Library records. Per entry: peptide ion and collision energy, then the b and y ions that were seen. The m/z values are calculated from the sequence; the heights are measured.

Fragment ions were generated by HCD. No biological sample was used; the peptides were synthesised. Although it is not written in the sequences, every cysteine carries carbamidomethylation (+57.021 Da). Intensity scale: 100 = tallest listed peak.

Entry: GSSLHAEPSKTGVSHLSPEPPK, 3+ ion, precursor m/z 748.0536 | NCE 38
147.113,14 = y1
244.166,54 = y2
341.218,100 = y3
482.236,19 = b5
548.275,6 = b11++
553.273,24 = b6
654.346,18 = y6
682.315,32 = b7
738.365,6 = b15++
767.430,10 = y7
780.923,11 = y15++
838.424,6 = b17++
886.950,5 = b18++
1248.658,7 = y12

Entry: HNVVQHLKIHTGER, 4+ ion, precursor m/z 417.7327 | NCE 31
175.119,78 = y1
231.619,9 = y4++
252.109,43 = b2
300.148,19 = y5++
351.178,63 = b3
358.185,20 = b6++
361.183,47 = y3
364.209,10 = y9+++
402.900,17 = b10+++
414.727,5 = b7++
420.738,17 = y7++
439.918,5 = y11+++
450.246,52 = b4
462.231,100 = y4
472.941,5 = y12+++
477.280,30 = y8++
498.604,6 = b13+++
510.955,6 = y13+++
545.809,40 = y9++
578.305,50 = b5
599.290,51 = y5
609.839,5 = y10++
659.373,16 = y11++
712.374,40 = y6
715.363,7 = b6
828.448,5 = b7
840.469,24 = y7
953.553,14 = y8

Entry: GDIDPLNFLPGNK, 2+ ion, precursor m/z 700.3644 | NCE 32
147.113,4 = y1
173.056,6 = b2
261.156,4 = y2
286.140,10 = b3
318.177,6 = y3
401.167,9 = b4
415.230,100 = y4
498.219,3 = b5
500.285,23 = y9++
528.314,13 = y5
557.798,2 = y10++
611.304,2 = b6
675.382,10 = y6
725.346,1 = b7
789.425,20 = y7
872.415,3 = b8
902.509,8 = y8
985.499,3 = b9
999.562,39 = y9
1114.589,11 = y10
1227.673,1 = y11
1253.616,1 = b12

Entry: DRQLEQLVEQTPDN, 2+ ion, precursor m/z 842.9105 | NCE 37
133.061,7 = y1
248.088,26 = y2
272.135,5 = b2
345.140,100 = y3
400.194,4 = b3
442.235,3 = b7++
446.188,16 = y4
491.769,1 = b8++
513.278,6 = b4
574.247,1 = y5
620.320,1 = b10++
642.321,18 = b5
770.379,21 = b6
883.463,24 = b7
982.532,17 = b8
1111.574,20 = b9
1239.633,8 = b10
1340.680,4 = b11

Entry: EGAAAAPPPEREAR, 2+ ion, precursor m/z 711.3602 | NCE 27
175.119,25 = y1
246.156,99 = y2
258.108,6 = b3
329.146,5 = b4
400.183,21 = b5
471.220,22 = b6
476.254,67 = y8++
511.773,16 = y9++
531.300,14 = y4
582.810,6 = y11++
618.328,5 = y12++
646.839,100 = y13++
891.421,5 = b10
951.501,65 = y8
1022.538,17 = y9
1176.564,87 = b12
1247.601,25 = b13

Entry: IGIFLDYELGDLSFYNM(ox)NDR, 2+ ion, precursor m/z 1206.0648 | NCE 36
171.113,36 = b2
175.119,100 = y1
284.197,79 = b3
290.146,10 = y2
404.189,24 = y3
431.265,43 = b4
544.349,3 = b5
551.224,9 = y4
659.376,8 = b6
665.267,18 = y5
828.331,15 = y6
951.482,2 = b8
975.399,11 = y7
1062.431,17 = y8
1175.515,18 = y9
1290.542,4 = y10
1347.563,24 = y11
1460.647,10 = y12

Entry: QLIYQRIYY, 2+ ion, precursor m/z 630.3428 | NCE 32
182.081,12 = y1
242.150,23 = b2
345.145,12 = y2
355.234,12 = b3
401.732,2 = b6++
453.229,2 = y6++
458.274,1 = b7++
518.297,1 = b4
539.806,8 = b8++
614.330,19 = y4
742.388,39 = y5
802.457,5 = b6
905.452,100 = y6
915.541,3 = b7
1018.536,81 = y7
1078.604,1 = b8
1131.620,7 = y8

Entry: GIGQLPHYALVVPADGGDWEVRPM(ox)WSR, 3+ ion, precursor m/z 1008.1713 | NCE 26
171.113,16 = b2
175.119,19 = y1
228.134,7 = b3
262.151,4 = y2
356.193,47 = b4
469.277,57 = b5
474.248,19 = y7++
566.330,10 = b6
631.809,73 = y9++
692.318,11 = y5
703.389,22 = b7
746.344,100 = y12++
866.452,45 = b8
887.902,67 = y15++
937.436,30 = y16++
947.488,6 = y7
973.992,5 = b19++
986.970,33 = y17++
1043.512,34 = y18++
1050.573,21 = b10
1079.031,57 = y19++
1149.641,22 = b11
1160.563,41 = y20++
1229.092,11 = y21++
1248.710,31 = b12
1262.610,7 = y9
1277.618,89 = y22++
1491.680,5 = y12
1531.827,16 = b15
1760.897,6 = b18

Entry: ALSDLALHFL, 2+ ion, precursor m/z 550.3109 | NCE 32
132.102,38 = y1
185.128,43 = b2
387.187,31 = b4
416.229,81 = y3
500.271,19 = b5
529.313,28 = y4
600.350,30 = y5
713.434,17 = y6
828.461,27 = y7
915.493,100 = y8

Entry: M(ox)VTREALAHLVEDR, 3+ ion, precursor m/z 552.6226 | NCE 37
175.119,59 = y1
247.111,3 = b2
290.146,34 = y2
317.155,4 = b5++
352.673,9 = b6++
384.704,31 = y6++
409.215,3 = b7++
419.188,18 = y3
420.222,4 = y7++
504.260,3 = b4
513.263,11 = b9++
518.257,82 = y4
569.805,3 = b10++
631.341,100 = y5
683.861,2 = b12++
704.340,18 = b6
705.378,11 = y12++
741.375,2 = b13++
754.913,3 = y13++
768.400,25 = y6
817.424,16 = b7
839.437,10 = y7
888.461,57 = b8
1025.520,3 = b9